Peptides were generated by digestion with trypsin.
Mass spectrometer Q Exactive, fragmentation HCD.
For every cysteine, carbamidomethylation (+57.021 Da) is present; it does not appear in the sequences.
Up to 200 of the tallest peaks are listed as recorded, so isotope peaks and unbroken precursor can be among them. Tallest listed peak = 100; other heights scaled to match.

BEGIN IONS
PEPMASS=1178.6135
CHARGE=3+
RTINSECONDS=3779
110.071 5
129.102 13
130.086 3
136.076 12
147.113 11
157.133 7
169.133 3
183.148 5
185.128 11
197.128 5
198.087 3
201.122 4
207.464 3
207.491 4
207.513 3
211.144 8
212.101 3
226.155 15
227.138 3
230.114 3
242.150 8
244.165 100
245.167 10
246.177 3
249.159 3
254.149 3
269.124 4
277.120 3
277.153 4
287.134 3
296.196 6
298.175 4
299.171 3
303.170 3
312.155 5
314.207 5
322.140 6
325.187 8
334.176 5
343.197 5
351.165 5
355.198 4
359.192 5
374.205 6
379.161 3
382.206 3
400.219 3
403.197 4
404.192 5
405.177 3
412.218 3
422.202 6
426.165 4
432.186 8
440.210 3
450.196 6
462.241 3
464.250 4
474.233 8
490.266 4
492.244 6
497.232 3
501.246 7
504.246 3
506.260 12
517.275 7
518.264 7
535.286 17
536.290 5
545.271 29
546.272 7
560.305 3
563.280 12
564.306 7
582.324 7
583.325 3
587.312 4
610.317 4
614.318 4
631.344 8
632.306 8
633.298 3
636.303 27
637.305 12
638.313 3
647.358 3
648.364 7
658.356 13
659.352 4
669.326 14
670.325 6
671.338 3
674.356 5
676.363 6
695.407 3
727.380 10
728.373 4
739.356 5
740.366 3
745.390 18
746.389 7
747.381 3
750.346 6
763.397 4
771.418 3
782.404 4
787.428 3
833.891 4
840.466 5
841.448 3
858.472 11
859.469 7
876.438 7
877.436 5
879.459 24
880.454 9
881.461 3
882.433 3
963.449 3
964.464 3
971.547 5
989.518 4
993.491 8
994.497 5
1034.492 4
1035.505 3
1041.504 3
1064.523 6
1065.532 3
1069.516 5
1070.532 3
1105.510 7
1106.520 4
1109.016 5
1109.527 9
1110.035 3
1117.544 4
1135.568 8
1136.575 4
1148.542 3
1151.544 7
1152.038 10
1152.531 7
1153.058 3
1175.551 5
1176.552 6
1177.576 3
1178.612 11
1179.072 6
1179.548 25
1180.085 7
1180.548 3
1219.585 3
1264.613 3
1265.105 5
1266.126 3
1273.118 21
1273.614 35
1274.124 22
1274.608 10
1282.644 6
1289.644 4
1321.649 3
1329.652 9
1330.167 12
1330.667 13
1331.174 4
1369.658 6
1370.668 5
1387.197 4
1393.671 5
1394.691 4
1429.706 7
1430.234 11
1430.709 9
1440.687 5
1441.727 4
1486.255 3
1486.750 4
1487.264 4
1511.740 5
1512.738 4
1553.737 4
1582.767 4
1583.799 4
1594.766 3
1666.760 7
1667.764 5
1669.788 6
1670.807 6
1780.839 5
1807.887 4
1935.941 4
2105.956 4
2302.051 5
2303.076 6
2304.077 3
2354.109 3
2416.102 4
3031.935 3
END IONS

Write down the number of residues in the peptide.
34 amino acid residues.

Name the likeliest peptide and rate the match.
LAGTGYLSILPVDQGIEHSAAASFAANPLYFDPK
Assignment confidence: fairly high
Other possibilities: none in contention

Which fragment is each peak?
* 244.165 = y2
* 1273.614 = y24^2 13C
* 545.271 = b6-18
* 636.303 = int(PLYFD)
* 879.459 = y7
* 1274.124 = y24^2 13C2
* 1273.118 = y24^2
* 745.390 = b8-18
* 535.286 = a6
* 226.155 = y2-18
* 669.326 = y5
* 658.356 = b7-18
* 129.102 = y1-18
* 563.280 = b6
* 136.076 = imm Y
* 506.260 = y4
* 637.305 = int(PLYFD) 13C
* 858.472 = b9-18
* 147.113 = y1
* 185.128 = b2
* 245.167 = y2 13C
* 1329.652 = y25^2
* 1109.527 = y21-17^2 13C
* 1135.568 = y10
* 993.491 = y8
* 325.187 = b4-18
* 211.144 = int(LP)
* 242.150 = b3
* 746.389 = b8-18 13C
* 157.133 = a2
* 546.272 = b6-18 13C
* 1429.706 = y27^2
* 859.469 = b9-18 13C
* 676.363 = b7
* 1282.644 = y11
* 374.205 = int(PLY)
* 1369.658 = y12
* 1064.523 = y9
* 296.196 = int(LSI-18)
* 322.140 = int(TGY)
* 670.325 = y5 13C
* 359.192 = y3
* 334.176 = int(GYL)
* 404.192 = int(FAAN)
* 1511.740 = y14
* 1109.016 = y21-17^2
* 971.547 = b10-18
* 183.148 = int(LP-28)
* 110.071 = imm H
* 536.290 = a6 13C
* 343.197 = b4
* 994.497 = y8 13C
* 197.128 = int(PV)
* 312.155 = int(PVD)
* 1370.668 = y12 13C
* 314.207 = int(LSI)
* 610.317 = int(PVDQGI)
* 1136.575 = y10 13C
* 277.153 = int(YL)
* 1582.767 = y15
* 201.122 = int(LS)
* 426.165 = int(YFD)
* 763.397 = b8
* 1935.941 = y18
* 1512.738 = y14 13C
* 1486.750 = y28^2 13C
* 1117.544 = y21^2
* 1487.264 = y28^2 13C2
* 782.404 = y6
* 169.133 = int(PV-28)
* 1264.613 = y11-18
* 638.313 = int(PLYFD) 13C2
* 212.101 = int(NP)
* 1110.035 = y21-17^2 13C2
* 440.210 = int(PVDQ)
* 1065.532 = y9 13C
* 227.138 = y2-17
* 230.114 = int(AGT)
* 382.206 = b5-18
* 130.086 = y1-17
* 1486.255 = y28^2
* 747.381 = y14-18^2
* 249.159 = int(YL-28)
* 400.219 = b5
* 299.171 = int(QGI)
* 287.134 = int(AGTG)
* 379.161 = int(GTGY)
* 497.232 = int(PVDQG)